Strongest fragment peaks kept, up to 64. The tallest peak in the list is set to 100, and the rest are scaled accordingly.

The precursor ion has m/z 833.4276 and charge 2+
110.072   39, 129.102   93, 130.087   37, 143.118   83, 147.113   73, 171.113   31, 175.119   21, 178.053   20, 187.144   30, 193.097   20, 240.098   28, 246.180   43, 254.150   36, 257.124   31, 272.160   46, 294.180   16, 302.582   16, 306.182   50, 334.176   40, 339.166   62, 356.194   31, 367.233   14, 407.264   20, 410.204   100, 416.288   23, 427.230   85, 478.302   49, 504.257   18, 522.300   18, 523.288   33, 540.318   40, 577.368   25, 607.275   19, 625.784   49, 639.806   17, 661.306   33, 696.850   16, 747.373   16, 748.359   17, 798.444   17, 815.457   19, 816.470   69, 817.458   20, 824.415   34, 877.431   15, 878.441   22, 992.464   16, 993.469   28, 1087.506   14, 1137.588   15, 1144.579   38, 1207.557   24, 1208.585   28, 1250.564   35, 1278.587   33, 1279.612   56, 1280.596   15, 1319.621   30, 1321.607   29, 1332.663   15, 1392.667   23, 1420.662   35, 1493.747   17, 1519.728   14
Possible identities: {"[+57.0215]-IYVNSDRETDAVVK": 0.35}
Interpreted peaks: y1 = 147.11, y2 = 246.18, y4 = 416.29, y12 = 1332.66, y13++ = 748.36, b1 = 171.11, b2 = 334.18, b10 = 1250.56, b10++ = 625.78, b11 = 1321.61, b11++ = 661.31, b12 = 1420.66, b13 = 1519.73, y1-H2O = 129.10, y1-NH3 = 130.09, a1 = 143.12, a2 = 306.18, a12 = 1392.67, precursor-H2O++ = 824.42

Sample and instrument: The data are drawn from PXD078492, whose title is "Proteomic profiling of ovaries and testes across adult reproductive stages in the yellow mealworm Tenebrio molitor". Species sampled: Tenebrio molitor. The sample: material: ovary; time: 1 days post-eclosion. Protease for the digest: trypsin. MS/MS on Q Exactive HF, fragmentation by HCD.